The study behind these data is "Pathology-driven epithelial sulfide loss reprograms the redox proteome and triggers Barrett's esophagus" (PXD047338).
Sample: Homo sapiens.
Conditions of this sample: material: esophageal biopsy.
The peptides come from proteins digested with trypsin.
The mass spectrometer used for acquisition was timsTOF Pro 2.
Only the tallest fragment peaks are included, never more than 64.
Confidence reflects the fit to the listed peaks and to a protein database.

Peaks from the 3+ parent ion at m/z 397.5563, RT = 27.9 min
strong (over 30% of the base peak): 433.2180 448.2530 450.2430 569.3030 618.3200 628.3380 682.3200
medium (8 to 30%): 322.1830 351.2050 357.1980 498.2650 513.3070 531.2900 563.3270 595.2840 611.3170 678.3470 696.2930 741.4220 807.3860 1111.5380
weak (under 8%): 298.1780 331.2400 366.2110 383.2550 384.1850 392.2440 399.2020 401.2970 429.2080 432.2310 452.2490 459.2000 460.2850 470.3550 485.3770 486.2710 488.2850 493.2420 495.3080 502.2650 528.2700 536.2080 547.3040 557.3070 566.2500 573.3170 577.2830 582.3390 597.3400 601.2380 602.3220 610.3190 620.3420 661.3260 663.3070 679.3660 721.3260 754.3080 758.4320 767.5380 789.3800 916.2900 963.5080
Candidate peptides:
- RKVEDLQFR (prob. 99%)
PTMs: none | Elemental formula: C52H87N17O15 | Calculated mass: 1189.6568 Da | Share of listed intensity explained: 32% | Bond coverage: 5 of 8 | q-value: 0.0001 | Measured neutral mass: 1189.647 Da | Order not fixed by the main ion series: R1-V3, F8-R9
Fragment assignments:
322.1830 → y2
432.2310 → y3-18
433.2180 → y3-17
450.2430 → y3
495.3080 → b4-18
513.3070 → b4
563.3270 → y4
610.3190 → b5-18
611.3170 → b5-17
628.3380 → b5
661.3260 → y5-17
678.3470 → y5
741.4220 → b6
789.3800 → y6-18
807.3860 → y6